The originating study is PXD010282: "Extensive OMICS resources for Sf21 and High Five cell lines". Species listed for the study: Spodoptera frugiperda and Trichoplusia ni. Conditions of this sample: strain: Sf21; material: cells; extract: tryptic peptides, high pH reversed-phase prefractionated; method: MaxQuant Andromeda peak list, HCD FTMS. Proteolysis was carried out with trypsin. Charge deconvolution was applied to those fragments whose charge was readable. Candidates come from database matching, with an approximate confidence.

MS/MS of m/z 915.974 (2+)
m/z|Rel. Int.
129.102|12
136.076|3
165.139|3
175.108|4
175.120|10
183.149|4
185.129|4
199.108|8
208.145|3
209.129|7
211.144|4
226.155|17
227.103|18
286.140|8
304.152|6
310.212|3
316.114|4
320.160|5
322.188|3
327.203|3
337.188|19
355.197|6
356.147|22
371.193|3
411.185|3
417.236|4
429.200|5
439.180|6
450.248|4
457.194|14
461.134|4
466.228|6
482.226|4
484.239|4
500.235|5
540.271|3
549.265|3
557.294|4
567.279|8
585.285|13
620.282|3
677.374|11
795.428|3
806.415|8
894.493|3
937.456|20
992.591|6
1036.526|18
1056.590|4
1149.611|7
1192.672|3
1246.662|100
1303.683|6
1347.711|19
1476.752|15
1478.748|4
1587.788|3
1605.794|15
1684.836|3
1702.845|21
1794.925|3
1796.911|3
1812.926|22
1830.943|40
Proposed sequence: KPEETPIVMENIQFR
Reliability: near certain
Bonds covered: 13 of 14
Identified fragments: 175.120 y1; 183.149 int(PI-CO); 199.108 int(TP); 208.145 b2-H2O; 209.129 b2-NH3; 211.144 int(PI); 226.155 b2; 227.103 int(PE); 310.212 int(PIV); 322.188 y2; 327.203 a3; 337.188 b3-H2O; 355.197 b3; 356.147 int(PEE); 450.248 y3; 457.194 int(PEET); 466.228 b4-H2O; 484.239 b4; 557.294 a5; 567.279 b5-H2O; 585.285 b5; 677.374 y5; 795.428 b7; 806.415 y6; 894.493 b8; 937.456 y7; 1036.526 y8; 1149.611 y9; 1246.662 y10; 1347.711 y11; 1476.752 y12; 1587.788 y13-H2O; 1605.794 y13; 1684.836 y14-H2O; 1702.845 y14; 1830.943 precursor